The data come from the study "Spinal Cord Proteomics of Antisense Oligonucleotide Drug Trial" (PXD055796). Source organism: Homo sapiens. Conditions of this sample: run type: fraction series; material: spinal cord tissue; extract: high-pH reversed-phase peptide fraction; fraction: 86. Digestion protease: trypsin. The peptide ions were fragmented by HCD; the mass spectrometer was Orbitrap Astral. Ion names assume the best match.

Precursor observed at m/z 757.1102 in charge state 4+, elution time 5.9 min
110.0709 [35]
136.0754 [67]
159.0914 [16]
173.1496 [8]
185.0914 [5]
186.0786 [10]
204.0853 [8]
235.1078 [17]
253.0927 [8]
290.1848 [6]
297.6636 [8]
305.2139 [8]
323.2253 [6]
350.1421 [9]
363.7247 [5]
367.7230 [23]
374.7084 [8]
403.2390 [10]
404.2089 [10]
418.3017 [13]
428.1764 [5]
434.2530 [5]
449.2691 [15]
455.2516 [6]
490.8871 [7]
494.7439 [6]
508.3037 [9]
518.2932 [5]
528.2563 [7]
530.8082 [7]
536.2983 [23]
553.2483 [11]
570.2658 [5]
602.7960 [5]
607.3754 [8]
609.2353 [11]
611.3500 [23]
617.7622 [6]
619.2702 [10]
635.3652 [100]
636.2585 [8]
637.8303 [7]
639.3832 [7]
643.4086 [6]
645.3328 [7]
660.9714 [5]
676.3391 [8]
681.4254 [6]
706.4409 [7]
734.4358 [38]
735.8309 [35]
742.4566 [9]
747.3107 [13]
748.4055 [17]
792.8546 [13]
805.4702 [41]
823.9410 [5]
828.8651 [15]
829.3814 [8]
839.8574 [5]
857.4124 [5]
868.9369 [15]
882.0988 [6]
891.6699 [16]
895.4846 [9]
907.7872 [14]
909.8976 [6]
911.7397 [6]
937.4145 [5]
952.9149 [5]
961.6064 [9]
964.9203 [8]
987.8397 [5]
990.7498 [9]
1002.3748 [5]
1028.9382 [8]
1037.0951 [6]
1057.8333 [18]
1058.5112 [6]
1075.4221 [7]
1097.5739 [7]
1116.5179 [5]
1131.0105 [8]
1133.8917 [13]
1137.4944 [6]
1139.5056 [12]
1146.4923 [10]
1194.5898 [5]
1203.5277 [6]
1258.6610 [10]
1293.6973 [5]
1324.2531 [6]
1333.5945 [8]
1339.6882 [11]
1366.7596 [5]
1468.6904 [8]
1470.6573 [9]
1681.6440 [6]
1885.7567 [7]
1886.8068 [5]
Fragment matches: 611.3500 [y2+], 748.4055 [y3+], 374.7084 [y3++], 895.4846 [y4+], 528.2563 [y5++], 1333.5945 [y7+], 1470.6573 [y8+], 735.8309 [y8++], 490.8871 [y8+++], 828.8651 [y9++], 964.9203 [y12++], 1146.4923 [y15++], 449.2691 [b2+], 536.2983 [b3+], 635.3652 [b4+], 734.4358 [b5+], 805.4702 [b6+], 1097.5739 [b8+], 1139.5056 [b17++], 297.6636 [y2-NH3++], 1137.4944 [y15-H2O++], 518.2932 [b3-H2O+], 1131.0105 [b17-NH3++], 508.3037 [a3+], 607.3754 [a4+], 706.4409 [a5+], 235.1078 [int. AY], 253.0927 [int. HD], 110.0709 [H immonium], 136.0754 [Y immonium], 159.0914 [W immonium], 305.2139 [intact tag]
Interpretation: [+304.2071]-GSSVVAYEGQSWHDYC[+57.0215]FHC[+57.0215]K[+304.2071]
Probability correct: 99%
Mods: a TMTpro tag on the N-terminus, carbamidomethylation on C16, carbamidomethylation on C19 and a TMTpro tag on K20
Formula: C122[13C]14H195N31[15N]4O39S2
Theoretical neutral mass: 3024.4144 Da
Mass error: -0.9 ppm
Matched intensity: 52%
Bond coverage: 13 of 19
Measured neutral mass: 3024.412 Da
Stretches of unproven order: G1-S2, Y7-E8, G9-S11, D14-Y15, C19-K20